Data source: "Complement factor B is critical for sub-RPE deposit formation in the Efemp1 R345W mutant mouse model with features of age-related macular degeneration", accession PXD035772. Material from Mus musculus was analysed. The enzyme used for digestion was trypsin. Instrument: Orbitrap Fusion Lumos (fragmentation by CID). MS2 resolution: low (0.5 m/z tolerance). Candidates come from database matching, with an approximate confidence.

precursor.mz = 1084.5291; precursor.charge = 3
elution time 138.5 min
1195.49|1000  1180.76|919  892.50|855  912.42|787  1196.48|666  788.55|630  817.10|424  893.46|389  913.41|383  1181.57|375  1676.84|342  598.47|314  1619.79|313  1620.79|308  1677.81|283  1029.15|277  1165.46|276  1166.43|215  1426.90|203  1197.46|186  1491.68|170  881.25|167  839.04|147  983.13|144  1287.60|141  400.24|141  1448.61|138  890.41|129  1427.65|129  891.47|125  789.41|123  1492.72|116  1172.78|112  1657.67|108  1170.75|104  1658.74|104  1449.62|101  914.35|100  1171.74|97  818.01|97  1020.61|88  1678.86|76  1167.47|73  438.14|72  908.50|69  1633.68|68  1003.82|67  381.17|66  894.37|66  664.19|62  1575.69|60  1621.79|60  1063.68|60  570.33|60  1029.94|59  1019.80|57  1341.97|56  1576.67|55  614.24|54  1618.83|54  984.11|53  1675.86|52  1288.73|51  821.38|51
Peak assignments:
614.24,y6
912.42,y10
1195.49,y13
598.47,y13++
1575.69,y17
788.55,y17++
817.10,y18++
881.25,y19++
983.13,y21++
1180.76,y25++
1426.90,y31++
400.24,b2
570.33,b4
821.38,b7
892.50,b8
1287.60,b12
1491.68,b14
1619.79,b15
1676.84,b16
839.04,b16++
1029.15,b20++
1170.75,b23++
893.46,b8 isotope
913.41,y10 isotope
1196.48,y13 isotope
1288.73,b12 isotope
1492.72,b14 isotope
1576.67,y17 isotope
1620.79,b15 isotope
1677.81,b16 isotope
Call: [TMT6plex]-GLP[Oxidation]GPPGAP[Oxidation]GPQGFQGPPGEPGEPGGSGPMGPR (very weak); else [TMT6plex]-GLP[Oxidation]GPP[Oxidation]GAPGPQGFQGPPGEPGEPGGSGPMGPR (very weak); else [TMT6plex]-GLPGPP[Oxidation]GAP[Oxidation]GPQGFQGPPGEPGEPGGSGPMGPR (very weak)
Measured neutral mass: 3250.565 Da